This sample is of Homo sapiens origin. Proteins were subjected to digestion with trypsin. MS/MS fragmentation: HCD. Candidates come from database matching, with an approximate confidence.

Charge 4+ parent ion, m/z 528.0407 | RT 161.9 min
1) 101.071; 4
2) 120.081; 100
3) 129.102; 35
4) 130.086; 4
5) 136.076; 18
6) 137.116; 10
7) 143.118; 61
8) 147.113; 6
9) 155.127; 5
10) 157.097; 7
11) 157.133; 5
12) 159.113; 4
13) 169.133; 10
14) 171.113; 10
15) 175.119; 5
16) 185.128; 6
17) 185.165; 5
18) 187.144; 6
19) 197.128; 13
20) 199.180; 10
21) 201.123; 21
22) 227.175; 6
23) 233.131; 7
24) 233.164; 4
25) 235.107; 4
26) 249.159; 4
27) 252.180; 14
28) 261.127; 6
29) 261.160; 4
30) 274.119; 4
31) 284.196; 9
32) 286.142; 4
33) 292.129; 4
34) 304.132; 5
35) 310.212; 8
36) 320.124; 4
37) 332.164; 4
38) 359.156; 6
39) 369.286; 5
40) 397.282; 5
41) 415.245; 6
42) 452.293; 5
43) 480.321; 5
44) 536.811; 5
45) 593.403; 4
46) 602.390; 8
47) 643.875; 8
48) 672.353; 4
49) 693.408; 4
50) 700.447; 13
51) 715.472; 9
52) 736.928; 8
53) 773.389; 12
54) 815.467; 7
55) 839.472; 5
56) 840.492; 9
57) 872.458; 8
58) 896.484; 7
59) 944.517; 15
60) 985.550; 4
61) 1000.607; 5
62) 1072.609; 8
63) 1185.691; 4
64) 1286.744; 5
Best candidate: GIFN[Deamidated]GFSVTLKEDGVRGLAK
How sure: confident, 99%
Modified residues: deamidation on N4
Calculated mass: 2108.1266 Da
Precursor error: +3.4 ppm
Matched intensity: 58%
Cleavages seen: 11 of 19
Protein: Solute carrier family 25 member 3 (SLC25A3, Q00325)
Taxon: Homo sapiens
Precursor neutral mass: 2108.134 Da
Stretches of unproven order: G1-I2, N4-F6, G14-A19
Matched peaks:
Imm-F: 120.081
a2: 143.118
y1-H2O: 129.102
y2-NH3: 201.123
y9: 944.517
y7: 700.447
b2: 171.113
y12^2+: 643.875
y10: 1072.609
y14^2+: 736.928
internal-GV: 157.097
y8: 815.467
y17^2+: 896.484
y1: 147.113
internal-LA: 185.128
y12: 1286.744
y10^2+: 536.811
internal-LA-CO: 157.133
internal-GFS: 292.129
y13^2+: 693.408
internal-IF: 261.160
y1-NH3: 130.086
internal-GFS-H2O: 274.119
internal-FS: 235.107
internal-IF-CO: 233.164
internal-FN[Deamidated]G: 320.124
y11: 1185.691